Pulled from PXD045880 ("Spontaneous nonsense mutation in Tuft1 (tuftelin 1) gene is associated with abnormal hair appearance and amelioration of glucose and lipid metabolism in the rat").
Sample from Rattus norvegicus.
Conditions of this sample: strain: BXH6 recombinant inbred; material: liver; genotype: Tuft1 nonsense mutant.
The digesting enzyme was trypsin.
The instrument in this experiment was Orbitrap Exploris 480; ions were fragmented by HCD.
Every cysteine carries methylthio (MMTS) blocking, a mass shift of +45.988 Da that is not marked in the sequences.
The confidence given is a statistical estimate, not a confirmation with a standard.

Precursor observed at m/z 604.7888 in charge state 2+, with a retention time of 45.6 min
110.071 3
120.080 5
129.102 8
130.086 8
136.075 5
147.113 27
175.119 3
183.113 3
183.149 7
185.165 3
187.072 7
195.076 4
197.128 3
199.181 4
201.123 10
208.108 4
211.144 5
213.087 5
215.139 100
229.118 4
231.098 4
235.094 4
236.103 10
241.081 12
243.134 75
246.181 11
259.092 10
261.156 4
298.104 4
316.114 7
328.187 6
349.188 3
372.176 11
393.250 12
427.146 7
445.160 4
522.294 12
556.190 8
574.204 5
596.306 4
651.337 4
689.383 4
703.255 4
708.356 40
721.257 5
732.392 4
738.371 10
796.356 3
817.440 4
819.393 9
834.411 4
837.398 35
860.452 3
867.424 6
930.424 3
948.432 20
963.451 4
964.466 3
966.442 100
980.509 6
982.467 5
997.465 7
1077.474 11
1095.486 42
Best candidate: LEEEGEEFVK (prob. 99%)
Monoisotopic mass: 1207.5608 Da
Precursor error: +1.8 ppm
Matched intensity: 75%
Bond coverage: 9 of 9
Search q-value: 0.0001
Labelled peaks:
- 120.080: Imm-F
- 129.102: y1-H2O
- 130.086: y1-NH3
- 147.113: y1
- 187.072: internal-EG
- 215.139: a2
- 231.098: internal-EE-CO
- 241.081: internal-EE-H2O
- 243.134: b2
- 246.181: y2
- 259.092: internal-EE
- 298.104: internal-EEG-H2O
- 316.114: internal-EEG
- 372.176: b3
- 393.250: y3
- 445.160: internal-EEEG
- 522.294: y4
- 651.337: y5
- 708.356: y6
- 819.393: y7-H2O
- 837.398: y7
- 948.432: y8-H2O
- 966.442: y8
- 1077.474: y9-H2O
- 1095.486: y9